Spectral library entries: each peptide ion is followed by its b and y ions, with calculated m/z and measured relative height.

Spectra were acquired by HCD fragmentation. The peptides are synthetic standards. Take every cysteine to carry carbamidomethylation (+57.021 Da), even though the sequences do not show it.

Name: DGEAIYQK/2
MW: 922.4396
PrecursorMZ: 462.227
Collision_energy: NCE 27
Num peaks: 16
147.113 18 y_1
173.056 36 b_2
275.171 17 y_2
276.163 2 y_4++
302.098 41 b_3
311.682 1 y_5++
373.135 25 b_4
376.203 1 y_6++
404.714 1 y_7++
438.235 68 y_3
486.219 4 b_5
551.319 45 y_4
622.356 100 y_5
649.283 2 b_6
751.398 20 y_6
808.420 5 y_7

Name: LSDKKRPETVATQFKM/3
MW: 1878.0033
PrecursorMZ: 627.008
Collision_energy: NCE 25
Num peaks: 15
150.058 9 y_1
201.123 3 b_2
278.153 13 y_2
425.222 5 y_3
577.830 4 b_10++
654.328 4 y_5
654.342 4 y_11++
663.872 10 b_12++
718.390 8 y_12++
727.902 61 b_13++
782.437 10 y_13++
801.436 100 b_14++
839.951 8 y_14++
865.483 8 b_15++
883.467 7 y_15++

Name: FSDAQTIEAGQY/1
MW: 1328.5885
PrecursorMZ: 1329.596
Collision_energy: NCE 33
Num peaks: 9
235.108 24 b_2
350.135 100 b_3
421.172 96 b_4
438.198 65 y_4
549.230 76 b_5
650.278 68 b_6
763.362 55 b_7
892.405 37 b_8
963.442 25 b_9

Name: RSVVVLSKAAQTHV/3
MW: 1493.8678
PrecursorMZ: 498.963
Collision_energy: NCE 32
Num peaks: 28
118.086 7 y_1
221.642 2 b_4++
255.145 34 y_2
271.176 6 b_5++
313.666 1 y_6++
327.719 2 b_6++
343.209 9 b_3
356.193 17 y_3
371.235 3 b_7++
377.714 14 y_7++
421.230 16 y_8++
442.277 52 b_4
470.801 19 b_9++
477.772 6 y_9++
484.251 7 y_4
506.319 4 b_10++
541.346 100 b_5
555.289 31 y_5
570.348 3 b_11++
620.872 13 b_12++
626.326 66 y_6
654.430 59 b_6
689.402 10 b_13++
741.462 40 b_7
754.421 14 y_7
841.453 27 y_8
869.557 3 b_8
954.537 7 y_9

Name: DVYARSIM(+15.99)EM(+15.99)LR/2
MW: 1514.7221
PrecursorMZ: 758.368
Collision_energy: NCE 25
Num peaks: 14
175.119 14 y_1
288.203 9 y_2
378.166 4 b_3
435.238 7 y_3
449.203 4 b_4
605.304 8 b_5
614.770 5 b_10++
651.321 5 y_10++
700.855 100 y_11++
805.420 6 b_7
911.432 7 y_7
1081.498 9 b_9
1228.534 5 b_10
1341.618 10 b_11

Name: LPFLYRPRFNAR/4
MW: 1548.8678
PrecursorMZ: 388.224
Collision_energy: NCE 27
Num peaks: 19
175.119 1 y_1
211.144 1 b_2
246.156 1 y_2
358.213 1 b_3
360.199 9 y_3
360.533 1 y_8+++
380.714 1 y_6++
398.228 3 y_9+++
447.251 24 y_10+++
458.765 1 y_7++
459.259 1 b_11+++
479.602 100 y_11+++
507.267 1 y_4
540.297 1 y_8++
596.839 3 y_9++
652.867 1 b_10++
663.369 1 y_5
670.373 3 y_10++
760.421 1 y_6

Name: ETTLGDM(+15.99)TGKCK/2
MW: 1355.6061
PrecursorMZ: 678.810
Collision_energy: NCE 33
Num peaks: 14
147.113 8 y_1
307.143 29 y_2
332.145 10 b_3
456.699 22 y_8++
492.260 8 y_4
513.241 22 y_9++
563.765 36 y_10++
593.308 18 y_5
614.289 22 y_11++
740.343 11 y_6
855.370 11 y_7
912.391 100 y_8
1025.475 22 y_9
1126.523 21 y_10